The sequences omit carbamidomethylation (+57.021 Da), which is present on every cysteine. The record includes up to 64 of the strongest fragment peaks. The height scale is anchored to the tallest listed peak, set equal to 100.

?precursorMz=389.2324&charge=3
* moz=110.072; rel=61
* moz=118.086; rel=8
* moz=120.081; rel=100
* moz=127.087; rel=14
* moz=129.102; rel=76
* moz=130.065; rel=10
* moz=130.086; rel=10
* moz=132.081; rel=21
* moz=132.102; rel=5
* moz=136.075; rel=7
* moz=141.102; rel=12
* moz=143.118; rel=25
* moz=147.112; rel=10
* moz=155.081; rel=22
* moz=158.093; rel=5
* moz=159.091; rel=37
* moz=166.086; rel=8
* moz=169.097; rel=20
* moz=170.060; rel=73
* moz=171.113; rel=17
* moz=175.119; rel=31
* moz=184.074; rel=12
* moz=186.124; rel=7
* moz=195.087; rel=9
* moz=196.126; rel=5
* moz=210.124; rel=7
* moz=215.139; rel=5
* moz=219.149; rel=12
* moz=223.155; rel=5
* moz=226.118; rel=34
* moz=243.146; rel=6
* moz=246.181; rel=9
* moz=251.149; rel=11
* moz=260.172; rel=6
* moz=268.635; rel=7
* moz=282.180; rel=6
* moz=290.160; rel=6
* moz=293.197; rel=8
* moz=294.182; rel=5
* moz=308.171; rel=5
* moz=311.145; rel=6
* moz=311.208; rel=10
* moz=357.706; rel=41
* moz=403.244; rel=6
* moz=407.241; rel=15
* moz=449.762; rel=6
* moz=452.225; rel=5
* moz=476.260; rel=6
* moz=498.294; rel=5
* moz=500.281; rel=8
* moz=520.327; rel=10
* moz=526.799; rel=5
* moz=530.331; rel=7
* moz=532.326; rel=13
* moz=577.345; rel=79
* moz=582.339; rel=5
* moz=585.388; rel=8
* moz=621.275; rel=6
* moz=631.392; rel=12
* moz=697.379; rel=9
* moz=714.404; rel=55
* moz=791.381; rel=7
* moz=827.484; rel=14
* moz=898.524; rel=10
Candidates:
1. KKNFLMTVGK - 40%
Assignments: 120.081 is F immonium, 129.102 is b2++, 631.392 is b5, 251.149 is b4-NH3++, 130.086 is y1-NH3, 147.112 is y1, 186.124 is b3++

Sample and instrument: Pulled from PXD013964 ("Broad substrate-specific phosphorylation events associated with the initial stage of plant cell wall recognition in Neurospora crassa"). The origin of the sample is Neurospora crassa. The sample: strain: FGSC 2489; genotype: wild type; medium: Vogel's salts, pre-grown on 2% sucrose; treatment: glucomannodextrins; dose: 2 mM; time: 2 minute. The protein sample was treated with trypsin for digestion. The instrument in this experiment was Q Exactive.